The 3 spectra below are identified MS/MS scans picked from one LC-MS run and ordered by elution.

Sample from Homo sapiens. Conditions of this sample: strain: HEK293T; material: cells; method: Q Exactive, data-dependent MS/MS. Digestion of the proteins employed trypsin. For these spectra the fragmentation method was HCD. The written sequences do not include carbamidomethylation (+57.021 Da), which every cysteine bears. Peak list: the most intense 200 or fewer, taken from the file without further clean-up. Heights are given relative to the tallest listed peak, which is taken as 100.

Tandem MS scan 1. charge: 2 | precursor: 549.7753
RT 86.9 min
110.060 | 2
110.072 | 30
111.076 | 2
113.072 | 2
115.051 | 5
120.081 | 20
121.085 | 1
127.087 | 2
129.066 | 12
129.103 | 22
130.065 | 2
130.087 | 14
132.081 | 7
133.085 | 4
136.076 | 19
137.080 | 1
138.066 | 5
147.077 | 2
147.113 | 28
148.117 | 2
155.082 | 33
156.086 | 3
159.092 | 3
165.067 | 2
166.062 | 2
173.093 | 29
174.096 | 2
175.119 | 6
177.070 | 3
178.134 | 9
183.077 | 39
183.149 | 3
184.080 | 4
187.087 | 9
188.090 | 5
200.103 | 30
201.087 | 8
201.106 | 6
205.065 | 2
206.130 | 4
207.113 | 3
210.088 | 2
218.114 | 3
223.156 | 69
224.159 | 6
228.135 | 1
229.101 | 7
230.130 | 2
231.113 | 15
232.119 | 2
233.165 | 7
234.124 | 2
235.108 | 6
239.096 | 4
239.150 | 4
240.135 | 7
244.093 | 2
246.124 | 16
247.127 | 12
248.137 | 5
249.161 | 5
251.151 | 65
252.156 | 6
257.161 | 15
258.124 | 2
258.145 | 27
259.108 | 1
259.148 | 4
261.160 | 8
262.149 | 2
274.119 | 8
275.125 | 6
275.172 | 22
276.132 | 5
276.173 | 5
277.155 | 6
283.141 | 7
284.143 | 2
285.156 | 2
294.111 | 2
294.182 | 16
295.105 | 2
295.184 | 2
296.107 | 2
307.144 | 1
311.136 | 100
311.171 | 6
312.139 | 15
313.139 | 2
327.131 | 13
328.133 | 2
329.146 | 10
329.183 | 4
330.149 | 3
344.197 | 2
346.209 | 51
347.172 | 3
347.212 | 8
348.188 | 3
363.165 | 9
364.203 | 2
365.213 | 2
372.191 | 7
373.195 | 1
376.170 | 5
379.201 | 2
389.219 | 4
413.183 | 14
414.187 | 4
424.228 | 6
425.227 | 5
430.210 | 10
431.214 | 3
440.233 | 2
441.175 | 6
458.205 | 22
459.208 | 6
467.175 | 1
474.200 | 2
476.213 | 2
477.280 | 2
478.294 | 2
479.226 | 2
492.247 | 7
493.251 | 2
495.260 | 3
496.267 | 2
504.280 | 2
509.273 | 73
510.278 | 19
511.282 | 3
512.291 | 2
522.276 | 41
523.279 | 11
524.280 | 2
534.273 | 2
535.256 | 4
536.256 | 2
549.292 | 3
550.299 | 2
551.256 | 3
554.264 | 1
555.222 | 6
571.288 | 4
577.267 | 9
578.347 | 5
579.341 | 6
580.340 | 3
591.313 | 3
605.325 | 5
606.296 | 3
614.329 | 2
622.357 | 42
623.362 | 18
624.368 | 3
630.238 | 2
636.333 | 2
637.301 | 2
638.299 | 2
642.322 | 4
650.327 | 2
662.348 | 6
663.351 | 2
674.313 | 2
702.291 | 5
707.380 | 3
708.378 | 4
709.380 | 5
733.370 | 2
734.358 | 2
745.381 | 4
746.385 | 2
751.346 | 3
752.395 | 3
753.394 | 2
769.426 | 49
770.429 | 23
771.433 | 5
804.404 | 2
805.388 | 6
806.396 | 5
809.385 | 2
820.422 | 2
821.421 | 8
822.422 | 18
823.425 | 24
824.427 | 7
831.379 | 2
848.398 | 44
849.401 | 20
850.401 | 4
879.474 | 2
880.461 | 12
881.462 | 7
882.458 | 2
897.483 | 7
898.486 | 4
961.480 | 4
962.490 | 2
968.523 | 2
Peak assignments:
b3-H2O	311.136
y4	509.273
y3	346.209
y6	769.426
y5	622.357
b2-H2O	183.077
int. AQ	200.103
a2	173.093
y1	147.113
y2-NH3	258.145
y6 M+1	770.429
b4-H2O	458.205
y2	275.172
y1-H2O	129.103
F immonium	120.081
y4 M+1	510.278
Y immonium	136.076
y5 M+1	623.362
b3-H2O M+1	312.139
y2-H2O	257.161
y1-NH3	130.087
y7-NH3	880.461
b3	329.146
int. YAQ	363.165
y3 M+1	347.212
int. FL	261.160
b2	201.087
y7-NH3 M+1	881.462
y4-NH3	492.247
y7	897.483
int. FL-CO	233.165
int. LY	277.155
b7-H2O	805.388
int. YA	235.108
b4-H2O M+1	459.208
int. AQ M+1	201.106
y6 M+2	771.433
b7-H2O M+1	806.396
int. LY-CO	249.161
y5-NH3	605.325
y2 M+1	276.173
int. QFL	389.219
y7 M+1	898.486
y3-NH3	329.183
b2-H2O M+1	184.080
b5-H2O	571.288
y2-NH3 M+1	259.148
int. FLYA	495.260
y4 M+2	511.282
y6-NH3	752.395
int. YA-CO	207.113
int. AQF	347.172
y5 M+2	624.368
b3 M+1	330.149
y4-NH3 M+1	493.251
y7-NH3 M+2	882.458
y6-NH3 M+1	753.394
y1 M+1	148.117
a2 M+1	174.096
y8	968.523
int. FLYA M+1	496.267
b3-H2O M+2	313.139
b6-H2O	734.358
b4	476.213
Y immonium M+1	137.080
F immonium M+1	121.085
Peptide: EAQFLYAQK at M+1 [very likely, 90%]
Mods: none; Theoretical neutral mass: 1096.5553 Da; Precursor neutral mass: 1097.536 Da (M+1 peak)

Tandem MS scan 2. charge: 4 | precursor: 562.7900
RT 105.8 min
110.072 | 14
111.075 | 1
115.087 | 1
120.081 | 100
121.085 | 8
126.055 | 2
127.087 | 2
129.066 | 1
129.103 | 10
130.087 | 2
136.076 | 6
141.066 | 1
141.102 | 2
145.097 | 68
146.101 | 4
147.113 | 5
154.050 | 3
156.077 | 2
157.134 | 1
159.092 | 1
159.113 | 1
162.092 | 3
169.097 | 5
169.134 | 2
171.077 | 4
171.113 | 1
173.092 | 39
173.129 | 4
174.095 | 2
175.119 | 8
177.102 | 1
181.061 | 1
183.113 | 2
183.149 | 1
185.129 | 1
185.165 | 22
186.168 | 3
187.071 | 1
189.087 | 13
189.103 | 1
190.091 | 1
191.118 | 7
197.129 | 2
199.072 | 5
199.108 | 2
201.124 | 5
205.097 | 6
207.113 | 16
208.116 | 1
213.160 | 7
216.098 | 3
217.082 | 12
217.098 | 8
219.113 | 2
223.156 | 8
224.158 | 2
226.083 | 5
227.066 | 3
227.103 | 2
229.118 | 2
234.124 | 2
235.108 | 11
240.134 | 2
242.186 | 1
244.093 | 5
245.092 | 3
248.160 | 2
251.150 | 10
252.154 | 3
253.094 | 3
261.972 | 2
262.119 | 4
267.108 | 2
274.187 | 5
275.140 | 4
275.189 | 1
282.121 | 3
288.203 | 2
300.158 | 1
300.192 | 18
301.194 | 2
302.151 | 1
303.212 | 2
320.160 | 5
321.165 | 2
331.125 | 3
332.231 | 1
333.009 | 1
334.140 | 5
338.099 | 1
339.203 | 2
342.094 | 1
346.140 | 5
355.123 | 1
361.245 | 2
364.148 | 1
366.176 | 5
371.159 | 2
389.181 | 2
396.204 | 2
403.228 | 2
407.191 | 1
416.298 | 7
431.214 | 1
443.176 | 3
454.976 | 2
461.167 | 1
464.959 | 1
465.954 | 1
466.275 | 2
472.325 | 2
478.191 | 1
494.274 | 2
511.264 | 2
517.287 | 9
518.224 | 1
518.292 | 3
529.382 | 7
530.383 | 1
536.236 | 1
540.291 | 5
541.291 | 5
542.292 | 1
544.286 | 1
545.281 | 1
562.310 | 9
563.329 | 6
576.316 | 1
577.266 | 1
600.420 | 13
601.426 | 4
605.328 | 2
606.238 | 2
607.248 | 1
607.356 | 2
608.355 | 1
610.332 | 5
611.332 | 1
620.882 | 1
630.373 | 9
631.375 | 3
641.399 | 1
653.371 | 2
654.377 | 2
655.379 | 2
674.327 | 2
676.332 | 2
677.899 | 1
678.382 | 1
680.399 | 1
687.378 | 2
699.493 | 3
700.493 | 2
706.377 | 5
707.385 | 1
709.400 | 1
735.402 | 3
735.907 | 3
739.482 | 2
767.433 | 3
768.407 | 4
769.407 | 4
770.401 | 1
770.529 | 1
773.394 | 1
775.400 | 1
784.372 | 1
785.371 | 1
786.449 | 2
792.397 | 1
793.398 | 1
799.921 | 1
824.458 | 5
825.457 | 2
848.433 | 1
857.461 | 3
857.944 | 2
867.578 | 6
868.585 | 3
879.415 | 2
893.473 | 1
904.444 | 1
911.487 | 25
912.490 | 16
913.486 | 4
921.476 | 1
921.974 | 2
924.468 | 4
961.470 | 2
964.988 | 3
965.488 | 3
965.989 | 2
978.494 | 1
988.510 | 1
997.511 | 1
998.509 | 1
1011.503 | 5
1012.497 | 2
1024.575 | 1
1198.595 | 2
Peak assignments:
F immonium	120.081
a2	145.097
b2	173.092
y5	600.420
y1-H2O	129.103
F immonium M+1	121.085
y4	529.382
y3	416.298
y8	867.578
b3	320.160
int. FSE-H2O	346.140
y1	147.113
a2 M+1	146.101
y5 M+1	601.426
y6	699.493
y17++	964.988
y13++	735.402
y17++ M+1	965.488
int. SEN	331.125
y13++ M+1	735.907
y8 M+1	868.585
b2 M+1	174.095
y1-NH3	130.087
y17++ M+2	965.989
b4-H2O	389.181
y16++ M+1	921.974
y2	303.212
int. PAVA	339.203
y6 M+1	700.493
b3 M+1	321.165
y16++	921.476
y12++	677.899
b5	536.236
b5-H2O	518.224
y4 M+1	530.383
y7	770.529
b4	407.191
y15-NH3++	848.433
y14++	799.921
b3-H2O	302.151
int. FSE	364.148
int. FSEN	478.191
Peptide: TAFSENEDDESRPAVALIRK [very likely, 90%]
Mods: none; Theoretical neutral mass: 2247.1131 Da; Precursor neutral mass: 2247.131 Da
Likely also present: VISGHLGWVR, 2+, precursor 562.33. Ions: y1 175.119, b2 213.160, y2 274.187, b3 300.192, b5 494.274, y4 517.287, b6 607.356, y5 630.373, y6 767.433, y7 824.458, y8 911.487, y9 1024.575

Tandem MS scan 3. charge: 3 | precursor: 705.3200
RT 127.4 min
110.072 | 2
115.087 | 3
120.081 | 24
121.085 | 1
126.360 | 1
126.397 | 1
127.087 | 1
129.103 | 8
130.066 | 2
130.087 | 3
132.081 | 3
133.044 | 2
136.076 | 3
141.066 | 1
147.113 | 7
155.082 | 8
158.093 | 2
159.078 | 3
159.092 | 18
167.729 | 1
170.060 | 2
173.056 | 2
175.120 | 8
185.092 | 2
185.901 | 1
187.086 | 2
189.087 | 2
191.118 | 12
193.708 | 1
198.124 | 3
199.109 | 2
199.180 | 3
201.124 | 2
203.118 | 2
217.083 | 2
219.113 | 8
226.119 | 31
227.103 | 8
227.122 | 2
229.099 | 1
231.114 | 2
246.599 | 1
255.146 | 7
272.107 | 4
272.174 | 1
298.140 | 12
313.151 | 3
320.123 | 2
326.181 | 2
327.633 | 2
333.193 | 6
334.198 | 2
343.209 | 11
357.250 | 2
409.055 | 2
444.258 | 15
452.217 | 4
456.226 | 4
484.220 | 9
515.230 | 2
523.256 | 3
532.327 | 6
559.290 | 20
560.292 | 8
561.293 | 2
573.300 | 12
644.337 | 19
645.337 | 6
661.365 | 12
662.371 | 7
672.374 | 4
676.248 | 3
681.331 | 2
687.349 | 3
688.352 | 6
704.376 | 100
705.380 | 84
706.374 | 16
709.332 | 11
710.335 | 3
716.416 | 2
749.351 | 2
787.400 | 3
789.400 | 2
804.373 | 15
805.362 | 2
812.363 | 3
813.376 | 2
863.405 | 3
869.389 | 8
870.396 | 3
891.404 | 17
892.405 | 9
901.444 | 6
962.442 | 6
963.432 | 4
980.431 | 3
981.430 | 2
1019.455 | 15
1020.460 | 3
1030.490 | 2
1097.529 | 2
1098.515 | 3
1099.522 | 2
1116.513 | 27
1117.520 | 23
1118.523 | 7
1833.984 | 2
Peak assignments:
int. PGA	226.119
y11	1116.513
y11 M+1	1117.520
y6	644.337
W immonium	159.092
y8	891.404
y10	1019.455
y7	804.373
y4	444.258
int. PEA	298.140
y5	573.300
y3	343.209
int. PQPEAW	709.332
y8 M+1	892.405
int. PEAW	484.220
y1	175.120
y11 M+2	1118.523
y9	962.442
y6 M+1	645.337
b3-H2O	272.107
int. PQPE	452.217
int. PQPEAW M+1	710.335
y11-H2O	1098.515
int. PQPEA	523.256
int. PGAS	313.151
b8	812.363
b9-H2O	980.431
b2	159.078
y10 M+1	1020.460
b9-H2O M+1	981.430
int. PGA M+1	227.122
y3-NH3	326.181
y11-H2O M+1	1099.522
b5	515.230
C(cam) immonium	133.044
y1-NH3	158.093
b2-H2O	141.066
Peptide: GTMPQPEAWPGASCAETPAR [near certain, 99%]
Mods: only the fixed ones; Theoretical neutral mass: 2112.9357 Da; Precursor neutral mass: 2112.938 Da